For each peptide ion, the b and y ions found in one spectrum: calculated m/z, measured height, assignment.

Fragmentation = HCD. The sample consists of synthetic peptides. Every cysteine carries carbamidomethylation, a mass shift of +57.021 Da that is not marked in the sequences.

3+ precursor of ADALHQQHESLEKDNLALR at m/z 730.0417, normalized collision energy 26
958.532=20 "y8+"
909.466=100 "y15++"
840.937=40 "y14++"
701.394=40 "y6+"
680.318=40 "b12++"
644.349=40 "y11++"
586.367=20 "y5+"
579.828=40 "y10++"
559.255=40 "b10++"
508.251=20 "b5+"
258.108=40 "b3+"

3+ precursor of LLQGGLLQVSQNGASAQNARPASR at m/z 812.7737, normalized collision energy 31
1162.115=4 "y23++"
1105.573=51 "y22++"
1041.544=100 "y21++"
1013.033=24 "y20++"
984.522=18 "y19++"
927.980=78 "y18++"
871.438=77 "y17++"
807.409=64 "y16++"
757.875=79 "y15++"
714.359=13 "y14++"
695.445=2 "b7+"
650.329=13 "y13++"
593.308=14 "y12++"
582.361=5 "b6+"
564.797=2 "y11++"
529.279=3 "y10++"
485.762=1 "y9++"
469.277=9 "b5+"
450.244=2 "y8++"
430.241=15 "y4+"
412.255=3 "b4+"
355.234=7 "b3+"
227.175=16 "b2+"
175.119=9 "y1+"

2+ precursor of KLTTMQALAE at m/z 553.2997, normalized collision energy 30
958.539=27 "b9+"
887.502=54 "b8+"
774.418=76 "b7+"
763.365=2 "y7+"
703.381=19 "b6+"
575.322=8 "b5+"
531.277=2 "y5+"
444.255=3 "b8++"
403.219=2 "y4+"
387.713=25 "b7++"
352.194=14 "b6++"
343.234=5 "b3+"
332.182=4 "y3+"
242.186=5 "b2+"
219.098=83 "y2+"
148.060=100 "y1+"

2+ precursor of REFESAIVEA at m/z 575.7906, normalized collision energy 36
1061.526=2 "b9+"
932.484=26 "b8+"
833.415=100 "b7+"
720.331=87 "b6+"
649.294=10 "b5+"
562.262=6 "b4+"
318.166=3 "y3+"
286.151=1 "b2+"
219.098=7 "y2+"